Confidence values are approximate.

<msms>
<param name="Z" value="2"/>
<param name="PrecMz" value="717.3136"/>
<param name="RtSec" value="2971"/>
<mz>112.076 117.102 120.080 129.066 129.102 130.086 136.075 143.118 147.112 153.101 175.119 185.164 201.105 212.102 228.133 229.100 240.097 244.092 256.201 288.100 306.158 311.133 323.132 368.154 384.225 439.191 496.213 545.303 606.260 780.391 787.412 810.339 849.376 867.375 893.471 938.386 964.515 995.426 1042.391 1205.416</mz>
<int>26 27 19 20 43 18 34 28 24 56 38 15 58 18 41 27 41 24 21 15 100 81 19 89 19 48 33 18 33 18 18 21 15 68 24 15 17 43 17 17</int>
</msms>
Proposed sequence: (-17.03)-QQAGAGAGGFGGADMR (confidence 99%)
Modifications: cyclisation to pyroglutamate on the N-terminus
Mass error: -1.9 ppm
Backbone bonds with an ion: 9 of 15
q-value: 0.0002
From protein: Chaperone protein DnaJ (dnaJ, A0A0K2GHP4)
Location: 88-103
Taxon: Nitrospira moscoviensis
Precursor neutral mass: 1432.613 Da
Annotation:
mz,ion
175.12,y1
306.16,y2
606.26,y6
867.38,y9
995.43,y11
240.10,b2
311.13,b3
368.15,b4
439.19,b5
496.21,b6
212.10,a2
129.07,int(AG)
244.09,int(GAD)
120.08,imm F

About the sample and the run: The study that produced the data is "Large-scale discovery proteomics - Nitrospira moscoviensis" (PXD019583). Biological source: Nitrospira moscoviensis. Experimental condition: run type: fraction series; strain: M-1; genome: NZ_CP011801.1; material: cells; medium: NOB mineral salts medium with nitrite; setting: membrane bioreactor, steady state; extract: soluble protein fraction, high pH reversed-phase fractionated; fraction: high pH fraction 3. Cleaved with trypsin. The mass spectrometer used for acquisition was Q Exactive.